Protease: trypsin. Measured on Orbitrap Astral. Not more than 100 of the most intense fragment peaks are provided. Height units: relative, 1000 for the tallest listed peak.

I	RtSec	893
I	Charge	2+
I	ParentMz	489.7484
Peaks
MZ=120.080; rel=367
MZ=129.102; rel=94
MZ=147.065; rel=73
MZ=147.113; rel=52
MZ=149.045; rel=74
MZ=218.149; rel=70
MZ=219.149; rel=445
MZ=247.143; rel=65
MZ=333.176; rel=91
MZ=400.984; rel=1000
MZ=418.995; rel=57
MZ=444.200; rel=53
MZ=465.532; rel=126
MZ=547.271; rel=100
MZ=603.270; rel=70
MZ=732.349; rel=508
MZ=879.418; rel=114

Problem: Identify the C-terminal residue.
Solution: K, that is, lysine.

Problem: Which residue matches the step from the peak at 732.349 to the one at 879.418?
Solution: The gap equals 147.069 and corresponds to phenylalanine (F), which has a residue mass of 147.068.

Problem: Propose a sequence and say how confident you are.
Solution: VFGQVDDAK, probability 99%

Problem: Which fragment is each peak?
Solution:
m/z 732.35: y7
m/z 219.15: a2
m/z 120.08: immonium F
m/z 879.42: y8
m/z 547.27: y5
m/z 129.10: y1-H2O
m/z 333.18: y3
m/z 218.15: y2
m/z 247.14: b2
m/z 147.11: y1

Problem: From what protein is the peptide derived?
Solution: Ribosomal large subunit pseudouridine synthase B (rluB, Q8X4Q8), residues 144 to 152.